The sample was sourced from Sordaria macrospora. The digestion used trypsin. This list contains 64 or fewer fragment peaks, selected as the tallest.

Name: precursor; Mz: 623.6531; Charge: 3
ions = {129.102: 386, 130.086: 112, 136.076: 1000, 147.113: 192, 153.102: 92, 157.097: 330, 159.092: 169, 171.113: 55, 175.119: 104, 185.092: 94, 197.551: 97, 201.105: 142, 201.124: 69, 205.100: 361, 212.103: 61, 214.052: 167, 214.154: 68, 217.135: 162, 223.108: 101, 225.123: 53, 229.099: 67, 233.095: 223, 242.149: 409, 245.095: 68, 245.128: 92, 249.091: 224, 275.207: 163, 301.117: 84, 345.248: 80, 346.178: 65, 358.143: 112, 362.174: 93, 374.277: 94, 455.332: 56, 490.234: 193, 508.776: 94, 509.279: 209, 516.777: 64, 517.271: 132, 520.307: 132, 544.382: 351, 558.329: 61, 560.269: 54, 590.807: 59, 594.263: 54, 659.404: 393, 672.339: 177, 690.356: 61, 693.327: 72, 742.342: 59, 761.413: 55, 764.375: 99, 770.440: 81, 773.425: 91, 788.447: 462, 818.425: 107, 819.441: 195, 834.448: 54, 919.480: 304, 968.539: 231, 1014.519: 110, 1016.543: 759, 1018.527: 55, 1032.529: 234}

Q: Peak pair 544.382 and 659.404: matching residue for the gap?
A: The match is asparagine (N) with deamidation: gap 115.022, residue mass 115.027.

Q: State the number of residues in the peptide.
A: Residues: 16.

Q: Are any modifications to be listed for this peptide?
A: Yes, the peptide carries oxidation on M2 and deamidation on N11.

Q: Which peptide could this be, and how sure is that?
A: TM(ox)LQISYPMEN(deam)GIVKK
Posterior probability: 0.99

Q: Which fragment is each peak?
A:
ion	m/z
y1-H2O	129.102
y1-NH3	130.086
Imm-Y	136.076
y1	147.113
int GI	171.113
b2-CH4SO	185.092
int PM-CO	201.105
int IS	201.124
int LQ-CO	214.154
int PM	229.099
int LQ	242.149
b2	249.091
y2	275.207
int PME	358.143
b3	362.174
y3	374.277
b4	490.234
y9++	508.776
y5	544.382
y6	659.404
b6-H2O	672.339
b6	690.356
y7-H2O	770.440
y7	788.447
y9	1016.543

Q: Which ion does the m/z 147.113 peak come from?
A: At m/z 147.113: y1, corresponding to the last residue (K), charge 1+.

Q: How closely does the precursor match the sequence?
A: The m/z should be 623.6547 in theory, so the error is -2.6 ppm.

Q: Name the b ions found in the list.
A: b2, b3, b4 and b6.

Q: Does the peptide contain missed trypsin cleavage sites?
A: Cleavage did not occur after K15; the total is 1.